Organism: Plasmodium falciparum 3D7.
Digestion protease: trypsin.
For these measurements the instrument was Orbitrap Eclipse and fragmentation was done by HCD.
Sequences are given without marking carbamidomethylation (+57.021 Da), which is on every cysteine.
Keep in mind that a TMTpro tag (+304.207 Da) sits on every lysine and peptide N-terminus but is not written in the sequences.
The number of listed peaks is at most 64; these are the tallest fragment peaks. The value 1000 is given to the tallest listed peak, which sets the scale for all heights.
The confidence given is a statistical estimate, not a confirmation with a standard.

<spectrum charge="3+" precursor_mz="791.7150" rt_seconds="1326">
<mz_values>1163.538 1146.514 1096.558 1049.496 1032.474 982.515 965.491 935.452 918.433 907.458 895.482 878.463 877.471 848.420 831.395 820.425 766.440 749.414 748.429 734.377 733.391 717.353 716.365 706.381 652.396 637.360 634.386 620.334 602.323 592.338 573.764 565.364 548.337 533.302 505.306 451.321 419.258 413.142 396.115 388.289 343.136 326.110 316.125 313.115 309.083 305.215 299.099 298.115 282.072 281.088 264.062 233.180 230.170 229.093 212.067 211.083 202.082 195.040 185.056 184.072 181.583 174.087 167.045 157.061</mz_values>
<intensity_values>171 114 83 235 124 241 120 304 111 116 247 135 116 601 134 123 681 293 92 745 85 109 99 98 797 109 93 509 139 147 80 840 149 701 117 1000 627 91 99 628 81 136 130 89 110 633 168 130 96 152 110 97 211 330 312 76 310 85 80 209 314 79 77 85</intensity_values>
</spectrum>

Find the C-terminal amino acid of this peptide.
That is lysine (K).

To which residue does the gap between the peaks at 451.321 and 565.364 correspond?
Here the gap is 114.043, a match for asparagine (N) with its residue mass of 114.043.

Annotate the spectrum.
[(451.32, "y1 +K"), (565.36, "y2 +N"), (652.40, "y3 +S"), (766.44, "y4 +N"), (895.48, "y5 +E"), (982.52, "y6 +S"), (1096.56, "y7 +N"), (419.26, "b1 +N"), (533.30, "b2 +N"), (620.33, "b3 +S"), (734.38, "b4 +N"), (848.42, "b5 +N"), (935.45, "b6 +S"), (1049.50, "b7 +N"), (1163.54, "b8 +N"), (548.34, "y2-NH3"), (634.39, "y3-H2O"), (748.43, "y4-H2O"), (749.41, "y4-NH3"), (877.47, "y5-H2O"), (878.46, "y5-NH3"), (965.49, "y6-NH3"), (602.32, "b3-H2O"), (716.37, "b4-H2O"), (717.35, "b4-NH3"), (831.40, "b5-NH3"), (918.43, "b6-NH3"), (1032.47, "b7-NH3"), (1146.51, "b8-NH3"), (505.31, "a2"), (592.34, "a3"), (706.38, "a4"), (820.43, "a5"), (907.46, "a6"), (174.09, "internal NS-CO"), (184.07, "internal NS-H2O"), (202.08, "internal NS"), (229.09, "internal NN"), (298.12, "internal NSN-H2O"), (316.13, "internal NSN"), (343.14, "internal NNN"), (305.22, "tag ion")]

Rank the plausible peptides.
1. NNSNNSNNNNSENSNK (99%)

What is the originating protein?
histidine--tRNA ligase (PF3D7_1445100, Q8IL22), residues 993 to 1008.

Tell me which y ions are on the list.
y1, y2, y3, y4, y5, y6 and y7.